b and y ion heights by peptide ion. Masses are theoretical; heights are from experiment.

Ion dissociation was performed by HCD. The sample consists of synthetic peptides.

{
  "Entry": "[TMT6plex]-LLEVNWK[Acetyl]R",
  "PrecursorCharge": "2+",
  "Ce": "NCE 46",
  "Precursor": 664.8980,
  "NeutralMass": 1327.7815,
  "peak_list": [[175.119, 100, "y1"], [343.254, 81, "b1"], [345.224, 25, "y2"], [456.338, 46, "b2"], [531.304, 17, "y3"], [585.381, 93, "b3"], [645.347, 8, "y4"], [684.449, 27, "b4"], [744.415, 18, "y5"], [798.492, 33, "b5"], [873.458, 7, "y6"], [984.572, 5, "b6"], [986.542, 11, "y7"]]
}

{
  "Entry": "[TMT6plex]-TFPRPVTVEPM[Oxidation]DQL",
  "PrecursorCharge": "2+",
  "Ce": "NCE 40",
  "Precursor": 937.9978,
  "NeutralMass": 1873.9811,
  "peak_list": [[132.102, 6, "y1"], [260.160, 9, "y2"], [331.218, 70, "b1"], [375.187, 4, "y3"], [478.286, 78, "b2"], [514.808, 25, "b7^2"], [564.342, 24, "b8^2"], [575.339, 5, "b3"], [619.276, 6, "y5"], [628.864, 100, "b9^2"], [677.390, 42, "b10^2"], [731.440, 23, "b4"], [808.421, 7, "b12^2"], [828.493, 3, "b5"], [927.561, 8, "b6"], [1028.609, 15, "b7"], [1127.677, 16, "b8"], [1256.720, 53, "b9"], [1397.709, 12, "y12"]]
}

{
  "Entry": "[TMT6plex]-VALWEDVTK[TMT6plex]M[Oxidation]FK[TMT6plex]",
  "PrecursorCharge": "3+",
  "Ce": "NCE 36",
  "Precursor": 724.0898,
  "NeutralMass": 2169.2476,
  "peak_list": [[329.239, 94, "b1"], [376.276, 34, "y1"], [400.276, 84, "b2"], [513.360, 79, "b3"], [523.344, 32, "y2"], [564.846, 9, "y5^2"], [614.380, 41, "y6^2"], [670.380, 11, "y3"], [671.894, 10, "y7^2"], [699.439, 27, "b4"], [736.415, 10, "y8^2"], [750.945, 32, "b9^2"], [824.463, 5, "b10^2"], [828.482, 25, "b5"], [829.455, 25, "y9^2"], [885.997, 9, "y10^2"], [897.997, 6, "b11^2"], [921.515, 22, "y11^2"], [943.509, 100, "b6"], [1027.637, 2, "y4"], [1042.577, 16, "b7"], [1128.685, 4, "y5"], [1143.625, 10, "b8"], [1342.781, 2, "y7"]]
}

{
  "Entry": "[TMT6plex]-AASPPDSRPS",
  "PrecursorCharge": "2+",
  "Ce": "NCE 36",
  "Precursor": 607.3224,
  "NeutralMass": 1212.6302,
  "peak_list": [[203.103, 17, "y2"], [301.207, 13, "b1"], [359.204, 3, "y3"], [372.244, 16, "b2"], [446.236, 100, "y4"], [459.276, 35, "b3"], [506.275, 30, "b8^2"], [554.801, 3, "b9^2"], [658.315, 2, "y6"], [755.368, 9, "y7"], [768.409, 53, "b6"], [842.400, 5, "y8"], [855.441, 3, "b7"], [913.437, 6, "y9"]]
}

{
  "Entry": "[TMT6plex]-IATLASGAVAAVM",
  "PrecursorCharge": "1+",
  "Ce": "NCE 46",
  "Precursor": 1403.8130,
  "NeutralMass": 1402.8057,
  "peak_list": [[343.254, 92, "b1"], [414.291, 100, "b2"], [515.339, 71, "b3"], [628.423, 29, "b4"], [699.460, 18, "b5"], [786.492, 8, "b6"], [843.514, 13, "b7"], [914.551, 9, "b8"]]
}

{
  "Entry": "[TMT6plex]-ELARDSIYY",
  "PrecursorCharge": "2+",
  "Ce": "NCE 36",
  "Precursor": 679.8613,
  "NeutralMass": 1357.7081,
  "peak_list": [[182.081, 31, "y1"], [345.145, 58, "y2"], [350.221, 25, "b4^2"], [359.213, 54, "b1"], [407.735, 100, "b5^2"], [451.251, 54, "b6^2"], [472.297, 27, "b2"], [507.793, 42, "b7^2"], [543.334, 30, "b3"], [589.324, 58, "b8^2"], [699.435, 2, "b4"], [814.462, 3, "b5"], [816.389, 2, "y6"], [887.426, 7, "y7"], [901.494, 9, "b6"], [1000.510, 20, "y8"], [1014.578, 9, "b7"], [1177.641, 3, "b8"]]
}

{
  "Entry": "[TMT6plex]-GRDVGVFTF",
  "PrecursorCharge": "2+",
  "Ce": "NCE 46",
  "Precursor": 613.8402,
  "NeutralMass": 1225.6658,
  "peak_list": [[166.086, 89, "y1"], [267.134, 46, "y2"], [287.192, 14, "b1"], [329.198, 5, "b4^2"], [357.708, 100, "b5^2"], [407.243, 27, "b6^2"], [443.293, 19, "b2"], [480.777, 8, "b7^2"], [558.320, 32, "b3"], [657.388, 14, "b4"], [714.410, 97, "b5"], [813.478, 35, "b6"], [960.546, 5, "b7"]]
}

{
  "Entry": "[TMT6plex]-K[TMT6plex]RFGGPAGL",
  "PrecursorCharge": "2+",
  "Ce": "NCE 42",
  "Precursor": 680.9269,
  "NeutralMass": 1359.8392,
  "peak_list": [[132.102, 29, "y1"], [189.123, 38, "y2"], [260.160, 14, "y3"], [357.213, 76, "y4"], [414.235, 29, "y5"], [474.313, 71, "b4^2"], [502.824, 90, "b5^2"], [551.350, 86, "b6^2"], [586.869, 86, "b7^2"], [587.428, 48, "b1"], [615.380, 100, "b8^2"], [618.325, 19, "y7"], [774.426, 62, "y8"]]
}

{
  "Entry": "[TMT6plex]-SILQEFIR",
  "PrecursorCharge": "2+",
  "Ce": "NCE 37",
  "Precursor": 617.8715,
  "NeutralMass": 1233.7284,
  "peak_list": [[175.119, 82, "y1"], [288.203, 7, "y2"], [317.202, 34, "b1"], [430.286, 35, "b2"], [435.271, 37, "y3"], [543.370, 47, "b3"], [564.314, 7, "y4"], [671.429, 45, "b4"], [692.373, 12, "y5"], [800.472, 100, "b5"], [805.457, 24, "y6"], [918.541, 22, "y7"], [947.540, 52, "b6"], [1060.624, 18, "b7"]]
}

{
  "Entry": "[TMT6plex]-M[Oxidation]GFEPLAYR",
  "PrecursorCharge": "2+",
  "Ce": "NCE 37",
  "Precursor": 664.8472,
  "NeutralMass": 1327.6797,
  "peak_list": [[175.119, 66, "y1"], [338.182, 8, "y2"], [377.206, 6, "b1"], [409.219, 7, "y3"], [434.227, 2, "b2"], [522.303, 3, "y4"], [581.295, 8, "b3"], [619.356, 100, "y5"], [710.338, 22, "b4"], [748.399, 8, "y6"], [895.467, 9, "y7"], [920.475, 5, "b6"], [952.489, 63, "y8"], [991.512, 4, "b7"]]
}

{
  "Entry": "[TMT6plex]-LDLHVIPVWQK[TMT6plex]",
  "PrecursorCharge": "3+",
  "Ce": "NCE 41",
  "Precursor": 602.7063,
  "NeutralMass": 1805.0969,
  "peak_list": [[343.254, 5, "b1"], [345.710, 2, "y3^2"], [354.716, 68, "b4^2"], [376.276, 31, "y1"], [404.250, 10, "b5^2"], [443.771, 1, "y5^2"], [458.281, 51, "b2"], [504.334, 25, "y2"], [571.365, 100, "b3"], [690.414, 40, "y3"], [708.424, 44, "b4"], [789.482, 9, "y4"], [807.493, 11, "b5"], [886.535, 28, "y5"], [920.577, 2, "b6"], [999.619, 1, "y6"]]
}

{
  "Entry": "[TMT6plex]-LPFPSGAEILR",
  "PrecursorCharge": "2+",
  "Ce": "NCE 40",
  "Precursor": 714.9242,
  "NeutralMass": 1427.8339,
  "peak_list": [[175.119, 33, "y1"], [288.203, 5, "y2"], [343.254, 100, "b1"], [401.287, 17, "y3"], [421.740, 7, "y8^2"], [440.307, 7, "b2"], [530.330, 2, "y4"], [587.375, 19, "b3"], [601.367, 2, "y5"], [745.420, 8, "y7"], [828.482, 4, "b6"], [842.473, 32, "y8"], [899.519, 4, "b7"], [989.541, 5, "y9"], [1028.561, 11, "b8"], [1086.594, 85, "y10"], [1141.646, 2, "b9"], [1254.729, 2, "b10"]]
}